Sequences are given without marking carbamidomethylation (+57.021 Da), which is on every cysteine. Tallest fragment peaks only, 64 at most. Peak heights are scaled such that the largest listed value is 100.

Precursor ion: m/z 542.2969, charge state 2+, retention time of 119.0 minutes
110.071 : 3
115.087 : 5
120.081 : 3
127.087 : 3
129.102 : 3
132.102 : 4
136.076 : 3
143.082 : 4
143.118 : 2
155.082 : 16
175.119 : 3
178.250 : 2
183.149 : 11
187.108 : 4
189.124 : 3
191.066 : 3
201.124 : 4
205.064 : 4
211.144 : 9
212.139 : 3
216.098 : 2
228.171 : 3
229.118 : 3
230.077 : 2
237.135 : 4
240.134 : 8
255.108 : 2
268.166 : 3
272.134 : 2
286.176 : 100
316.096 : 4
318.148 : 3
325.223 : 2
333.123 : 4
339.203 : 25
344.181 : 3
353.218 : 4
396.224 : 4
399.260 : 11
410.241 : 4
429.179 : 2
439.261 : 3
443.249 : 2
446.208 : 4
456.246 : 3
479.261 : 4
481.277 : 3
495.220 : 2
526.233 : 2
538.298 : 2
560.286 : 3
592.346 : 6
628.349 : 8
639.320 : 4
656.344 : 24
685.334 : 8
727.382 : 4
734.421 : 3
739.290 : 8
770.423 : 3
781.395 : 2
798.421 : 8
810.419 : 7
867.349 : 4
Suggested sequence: AAPLQGM[Oxidation]LPGL - near certain, 99%
Chemical formula: C48H82N12O14S
Explained intensity: 71%
Backbone bonds with an ion: 9 of 10
Protein match: Collagen alpha-3(VI) chain (COL6A3, P12111)
Taxon: Homo sapiens
Specificity: one end was not made by the enzyme
Fragment matches: [(286.176, "y3"), (339.203, "PLQ internal"), (656.344, "PLQGM[Oxidation]L internal"), (155.082, "PG internal"), (183.149, "PL-28 internal"), (399.260, "y4"), (211.144, "PL internal"), (798.421, "b8"), (685.334, "b7"), (240.134, "b3"), (115.087, "a2"), (396.224, "PLQG internal"), (205.064, "GM[Oxidation] internal"), (353.218, "b4"), (446.208, "LQGM[Oxidation] internal"), (410.241, "APLQ internal"), (132.102, "y1"), (333.123, "QGM[Oxidation] internal"), (143.082, "b2"), (268.166, "y3-18"), (734.421, "b8-64"), (189.124, "y2"), (127.087, "PG-28 internal"), (212.139, "a3"), (318.148, "GM[Oxidation]L internal"), (770.423, "a8"), (481.277, "b5"), (781.395, "b8-17"), (325.223, "a4"), (538.298, "b6")]

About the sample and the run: Sample source (organism): Homo sapiens. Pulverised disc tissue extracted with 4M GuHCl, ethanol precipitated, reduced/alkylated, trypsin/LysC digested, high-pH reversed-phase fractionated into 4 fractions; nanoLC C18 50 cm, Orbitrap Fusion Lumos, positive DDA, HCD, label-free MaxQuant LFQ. enzyme=trypsin. Data were collected with HCD fragmentation on Orbitrap Fusion Lumos.